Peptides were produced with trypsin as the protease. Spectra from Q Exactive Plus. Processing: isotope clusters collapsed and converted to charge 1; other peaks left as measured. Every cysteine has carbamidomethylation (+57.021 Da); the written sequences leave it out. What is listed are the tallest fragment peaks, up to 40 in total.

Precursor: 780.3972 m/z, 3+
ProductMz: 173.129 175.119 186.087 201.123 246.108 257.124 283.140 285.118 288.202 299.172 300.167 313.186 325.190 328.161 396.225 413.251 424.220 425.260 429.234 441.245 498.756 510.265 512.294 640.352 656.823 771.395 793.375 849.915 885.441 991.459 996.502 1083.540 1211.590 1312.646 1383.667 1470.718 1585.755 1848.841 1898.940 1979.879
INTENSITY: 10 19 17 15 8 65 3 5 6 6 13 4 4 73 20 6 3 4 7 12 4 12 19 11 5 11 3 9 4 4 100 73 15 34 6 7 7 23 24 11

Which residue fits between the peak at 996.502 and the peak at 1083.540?
With a residue mass of 87.032, serine (S) matches the gap of 87.038.

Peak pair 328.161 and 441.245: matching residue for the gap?
The difference is 113.084, which corresponds to leucine or isoleucine (L/I), residue mass 113.084.

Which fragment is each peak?
  175.119 y1 +R
  288.202 y2 +I
  425.260 y3 +H
  512.294 y4 +S
  640.352 y5 +Q
  771.395 y6 +M
  996.502 y8 +PQ
  498.756 y8++
  1083.540 y9 +S
  1211.590 y10 +Q
  1312.646 y11 +T
  656.823 y11++
  1383.667 y12 +A
  1470.718 y13 +S
  1585.755 y14 +D
  793.375 y14++
  849.915 y15++ +L
  1898.940 y17 +SL
  257.124 b3 +AAN
  328.161 b4 +A
  441.245 b5 +I
  424.220 b5-NH3
  510.265 b6-H2O
  300.167 a4
  413.251 a5
  173.129 int(IS-CO)
  186.087 int(AN)
  201.123 int(IS)
  299.172 int(NAI)
  429.234 int(SLLD)

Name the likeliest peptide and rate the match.
AANAISLLDSATQSPQMQSHIR [99%]

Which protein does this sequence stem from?
UPF0147 protein NVIE_006610 (NVIE_006610, A0A060HMR4), residues 63 to 84.

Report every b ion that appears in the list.
b3, b4 and b5.